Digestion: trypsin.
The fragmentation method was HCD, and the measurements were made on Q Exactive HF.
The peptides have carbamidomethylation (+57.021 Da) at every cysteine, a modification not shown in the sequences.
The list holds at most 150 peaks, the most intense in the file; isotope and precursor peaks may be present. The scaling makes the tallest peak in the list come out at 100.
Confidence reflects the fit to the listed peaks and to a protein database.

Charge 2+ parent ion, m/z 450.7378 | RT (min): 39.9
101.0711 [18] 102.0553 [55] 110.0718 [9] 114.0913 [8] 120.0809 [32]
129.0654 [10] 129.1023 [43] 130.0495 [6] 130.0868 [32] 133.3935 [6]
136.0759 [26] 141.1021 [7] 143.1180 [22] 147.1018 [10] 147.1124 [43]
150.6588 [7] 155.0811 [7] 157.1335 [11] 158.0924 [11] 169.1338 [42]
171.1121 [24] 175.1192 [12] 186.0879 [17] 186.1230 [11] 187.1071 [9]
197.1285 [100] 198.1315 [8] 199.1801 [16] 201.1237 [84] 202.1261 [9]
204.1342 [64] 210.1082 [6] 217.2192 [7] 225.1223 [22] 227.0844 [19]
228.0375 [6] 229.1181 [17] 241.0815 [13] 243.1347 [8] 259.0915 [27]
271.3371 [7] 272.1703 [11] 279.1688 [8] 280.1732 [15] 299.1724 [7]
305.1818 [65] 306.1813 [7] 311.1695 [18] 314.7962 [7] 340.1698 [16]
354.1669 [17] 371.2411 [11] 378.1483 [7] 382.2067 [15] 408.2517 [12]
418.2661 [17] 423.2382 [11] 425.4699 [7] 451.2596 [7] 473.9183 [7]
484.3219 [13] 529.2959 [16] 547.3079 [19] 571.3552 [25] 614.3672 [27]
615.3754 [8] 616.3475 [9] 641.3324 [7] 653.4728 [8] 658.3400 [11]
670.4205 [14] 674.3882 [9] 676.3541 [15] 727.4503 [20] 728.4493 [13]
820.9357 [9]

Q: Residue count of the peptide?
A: It contains 8 residues.

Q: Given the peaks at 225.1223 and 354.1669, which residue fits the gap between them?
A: Observed 129.0446, residue mass 129.0426, matched to glutamate (E).

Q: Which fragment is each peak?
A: 147.1124 = y1; 204.1342 = y2; 305.1818 = y3; 418.2661 = y4; 547.3079 = y5; 676.3541 = y6; 225.1223 = b2; 354.1669 = b3; 129.1023 = y1-H2O; 130.0868 = y1-NH3; 186.1230 = y2-H2O; 187.1071 = y2-NH3; 201.1237 = y4-NH3^2; 529.2959 = y5-H2O; 658.3400 = y6-H2O; 197.1285 = a2; 101.0711 = imm Q; 102.0553 = imm E; 198.1315 = a2 isotope

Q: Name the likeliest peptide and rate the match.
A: (pyro)-QLEELTGK
Confidence: 99%

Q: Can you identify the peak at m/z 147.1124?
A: m/z 147.1124 is y1: the last residue (K), charge 1+.

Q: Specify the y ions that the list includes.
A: y1, y2, y3, y4, y5 and y6.

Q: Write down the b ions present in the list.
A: b2 and b3.